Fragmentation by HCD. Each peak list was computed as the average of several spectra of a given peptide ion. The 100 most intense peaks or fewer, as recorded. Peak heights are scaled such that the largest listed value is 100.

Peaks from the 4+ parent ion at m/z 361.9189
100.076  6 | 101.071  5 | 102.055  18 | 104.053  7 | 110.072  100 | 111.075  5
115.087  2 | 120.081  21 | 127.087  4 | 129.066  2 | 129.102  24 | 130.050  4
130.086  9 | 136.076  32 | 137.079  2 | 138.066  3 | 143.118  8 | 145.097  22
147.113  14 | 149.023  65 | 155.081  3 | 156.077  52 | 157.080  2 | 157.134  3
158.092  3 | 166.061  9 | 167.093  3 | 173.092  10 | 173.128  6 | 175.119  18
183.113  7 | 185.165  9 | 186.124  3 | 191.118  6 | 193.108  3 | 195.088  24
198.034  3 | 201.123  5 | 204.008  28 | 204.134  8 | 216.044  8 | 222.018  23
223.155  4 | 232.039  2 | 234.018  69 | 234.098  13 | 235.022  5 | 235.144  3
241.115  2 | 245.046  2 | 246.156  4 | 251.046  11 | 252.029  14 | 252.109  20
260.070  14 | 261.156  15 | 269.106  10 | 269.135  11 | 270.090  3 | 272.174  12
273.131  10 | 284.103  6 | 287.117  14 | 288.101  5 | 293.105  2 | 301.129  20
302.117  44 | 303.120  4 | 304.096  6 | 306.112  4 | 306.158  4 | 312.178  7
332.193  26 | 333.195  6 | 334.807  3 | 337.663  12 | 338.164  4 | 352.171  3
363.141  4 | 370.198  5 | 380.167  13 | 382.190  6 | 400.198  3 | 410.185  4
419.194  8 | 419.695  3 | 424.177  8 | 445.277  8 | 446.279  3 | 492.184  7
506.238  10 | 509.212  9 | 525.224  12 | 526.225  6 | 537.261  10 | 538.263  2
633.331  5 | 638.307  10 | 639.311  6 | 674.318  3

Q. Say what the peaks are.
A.
| m/z | ion |
|---|---|
| 156.08 | y1 |
| 287.12 | y2 |
| 424.18 | y3 |
| 537.26 | y4 |
| 269.14 | y4^2 |
| 674.32 | y5 |
| 337.66 | y5^2 |
| 419.19 | y6^2 |
| 195.09 | b2 |
| 252.11 | b3 |
| 380.17 | b4 |
| 509.21 | b5 |
| 138.07 | y1-H2O |
| 269.11 | y2-H2O |
| 234.10 | b3-H2O |
| 492.18 | b5-NH3 |
| 167.09 | a2 |
| 352.17 | a4 |
| 382.19 | int(IHM) |
| 400.20 | int(VYH) |
| 101.07 | Imm-Q |
| 102.06 | Imm-E |
| 104.05 | Imm-M |
| 110.07 | Imm-H |
| 136.08 | Imm-Y |
| 111.08 | Imm-H iso1 |
| 137.08 | Imm-Y iso1 |
| 157.08 | y1 iso1 |
| 338.16 | y5^2 iso1 |
| 419.70 | y6^2 iso1 |
| 538.26 | y4 iso1 |

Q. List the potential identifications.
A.
* HGGQEVYHIHMH, 0.99